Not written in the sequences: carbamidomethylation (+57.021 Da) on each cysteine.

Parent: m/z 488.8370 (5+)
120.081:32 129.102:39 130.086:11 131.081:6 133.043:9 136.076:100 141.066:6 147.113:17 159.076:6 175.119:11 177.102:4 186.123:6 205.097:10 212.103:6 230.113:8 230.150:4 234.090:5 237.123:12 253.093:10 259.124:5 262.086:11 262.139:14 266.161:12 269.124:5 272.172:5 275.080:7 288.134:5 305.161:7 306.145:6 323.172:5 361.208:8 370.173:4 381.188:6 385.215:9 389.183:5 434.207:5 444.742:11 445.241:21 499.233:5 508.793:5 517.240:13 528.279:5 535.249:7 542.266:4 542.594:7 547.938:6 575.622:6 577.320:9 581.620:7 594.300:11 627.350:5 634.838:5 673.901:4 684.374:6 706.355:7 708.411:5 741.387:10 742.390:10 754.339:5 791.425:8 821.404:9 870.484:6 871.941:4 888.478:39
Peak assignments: 147.113 = y1 +K, 262.139 = y2 +D, 361.208 = y3 +V, 791.425 = y7, 888.478 = y8 +P, 444.742 = y8(2+), 508.793 = y9(2+) +K, 577.320 = y10(2+) +H, 385.215 = y10(3+), 634.838 = y11(2+) +D, 684.374 = y12(2+) +V, 741.387 = y13(2+) +N, 821.404 = y14(2+) +C, 547.938 = y14(3+), 581.620 = y15(3+) +T, 205.097 = b2 +FG, 306.145 = b3 +T, 434.207 = b4 +Q, 535.249 = b5 +T, 129.102 = y1-H2O, 130.086 = y1-NH3, 288.134 = b3-H2O, 517.240 = b5-H2O, 177.102 = a2, 131.081 = int GT-CO, 141.066 = int GT-H2O, 159.076 = int GT, 212.103 = int TQ-H2O, 230.113 = int TQ, 230.150 = int TK, 234.090 = int TC-CO, 253.093 = int DH, 262.086 = int TC, 266.161 = int HK, 275.080 = int CN, 381.188 = int DHK, 528.279 = int PSNTK, 627.350 = int PSNTKV, 120.081 = immonium F, 133.043 = immonium C(cam), 136.076 = immonium Y
Candidates:
1) FGTQTYTCNVDHKPSNTKVDK [99%]
Modifications: only the fixed ones
Elemental formula: C104H162N30O36S
Precursor mass error: -0.1 ppm
From protein: Immunoglobulin heavy constant gamma 2 (IGHG2, P01859)
Protein positions: 76-96
Measured neutral mass: 2439.149 Da
Order taken from the database: F1-G2, S15-K18

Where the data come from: The material is from Homo sapiens. Sample details: clinical group: histologically normal; time: fetal; material: gut; extract: basic reversed-phase peptide fractionation; method: basic reversed-phase fractionation, LTQ Orbitrap Elite; fraction: 01. Acquired with HCD fragmentation.